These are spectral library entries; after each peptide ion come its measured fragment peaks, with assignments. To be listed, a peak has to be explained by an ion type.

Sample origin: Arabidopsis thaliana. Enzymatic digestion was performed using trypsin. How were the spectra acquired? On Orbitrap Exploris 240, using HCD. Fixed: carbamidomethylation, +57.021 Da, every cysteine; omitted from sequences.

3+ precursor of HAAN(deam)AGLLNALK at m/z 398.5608
110.072 52 Imm-H
129.103 100 y1-H2O
130.087 39 y1-NH3
147.113 56 y1
209.104 18 b2
260.197 21 y2
395.169 19 b4
445.276 37 y4
523.226 67 b6
558.361 45 y5
636.308 22 b7
Match probability: 0.98